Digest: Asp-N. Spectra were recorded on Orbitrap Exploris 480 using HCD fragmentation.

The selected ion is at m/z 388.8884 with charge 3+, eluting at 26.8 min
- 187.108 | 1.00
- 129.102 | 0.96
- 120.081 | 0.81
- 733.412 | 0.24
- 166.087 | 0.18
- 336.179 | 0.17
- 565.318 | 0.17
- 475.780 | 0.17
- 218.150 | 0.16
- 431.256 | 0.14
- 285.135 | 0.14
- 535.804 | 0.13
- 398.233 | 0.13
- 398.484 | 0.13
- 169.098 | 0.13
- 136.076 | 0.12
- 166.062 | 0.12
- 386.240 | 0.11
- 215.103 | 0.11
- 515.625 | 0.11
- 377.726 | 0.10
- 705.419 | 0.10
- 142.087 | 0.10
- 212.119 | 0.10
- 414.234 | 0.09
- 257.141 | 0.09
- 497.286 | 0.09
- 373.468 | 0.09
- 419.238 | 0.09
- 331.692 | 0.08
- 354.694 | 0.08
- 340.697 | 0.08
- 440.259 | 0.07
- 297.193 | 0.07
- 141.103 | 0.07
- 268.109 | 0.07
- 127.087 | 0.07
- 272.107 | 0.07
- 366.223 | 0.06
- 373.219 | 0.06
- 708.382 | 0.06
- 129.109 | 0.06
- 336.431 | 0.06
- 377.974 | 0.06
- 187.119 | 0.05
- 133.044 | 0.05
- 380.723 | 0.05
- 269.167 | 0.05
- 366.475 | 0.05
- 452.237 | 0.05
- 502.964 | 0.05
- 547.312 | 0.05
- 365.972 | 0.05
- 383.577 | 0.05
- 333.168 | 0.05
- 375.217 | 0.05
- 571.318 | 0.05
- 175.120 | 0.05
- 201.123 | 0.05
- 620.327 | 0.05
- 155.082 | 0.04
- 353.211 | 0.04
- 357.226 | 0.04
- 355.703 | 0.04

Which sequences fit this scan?
#1 DVLSRHAPAKA, probability 99%

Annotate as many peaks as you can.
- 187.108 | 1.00 a2
- 129.102 | 0.96 n/a
- 120.081 | 0.81 n/a
- 733.412 | 0.24 y7-17
- 166.087 | 0.18 n/a
- 336.179 | 0.17 n/a
- 565.318 | 0.17 n/a
- 475.780 | 0.17 y9^2
- 218.150 | 0.16 y2
- 431.256 | 0.14 n/a
- 285.135 | 0.14 n/a
- 535.804 | 0.13 n/a
- 398.233 | 0.13 n/a
- 398.484 | 0.13 n/a
- 169.098 | 0.13 n/a
- 136.076 | 0.12 n/a
- 166.062 | 0.12 n/a
- 386.240 | 0.11 y4
- 215.103 | 0.11 b2
- 515.625 | 0.11 n/a
- 377.726 | 0.10 n/a
- 705.419 | 0.10 n/a
- 142.087 | 0.10 n/a
- 212.119 | 0.10 n/a
- 414.234 | 0.09 n/a
- 257.141 | 0.09 n/a
- 497.286 | 0.09 n/a
- 373.468 | 0.09 n/a
- 419.238 | 0.09 y8^2
- 331.692 | 0.08 n/a
- 354.694 | 0.08 b6^2
- 340.697 | 0.08 n/a
- 440.259 | 0.07 n/a
- 297.193 | 0.07 internal PAK
- 141.103 | 0.07 n/a
- 268.109 | 0.07 n/a
- 127.087 | 0.07 n/a
- 272.107 | 0.07 n/a
- 366.223 | 0.06 n/a
- 373.219 | 0.06 n/a
- 708.382 | 0.06 b6
- 129.109 | 0.06 n/a
- 336.431 | 0.06 n/a
- 377.974 | 0.06 n/a
- 187.119 | 0.05 n/a
- 133.044 | 0.05 n/a
- 380.723 | 0.05 n/a
- 269.167 | 0.05 n/a
- 366.475 | 0.05 n/a
- 452.237 | 0.05 internal SRHA
- 502.964 | 0.05 n/a
- 547.312 | 0.05 n/a
- 365.972 | 0.05 n/a
- 383.577 | 0.05 n/a
- 333.168 | 0.05 n/a
- 375.217 | 0.05 n/a
- 571.318 | 0.05 b5
- 175.120 | 0.05 n/a
- 201.123 | 0.05 y2-17
- 620.327 | 0.05 n/a
- 155.082 | 0.04 n/a
- 353.211 | 0.04 n/a
- 357.226 | 0.04 internal LSR
- 355.703 | 0.04 n/a

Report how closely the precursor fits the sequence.
Taking 388.8876 as the calculated m/z, the error equals +1.9 ppm.

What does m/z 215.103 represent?
The signal at m/z 215.103 corresponds to b2, namely the first 2 residues (DV), charge 1+.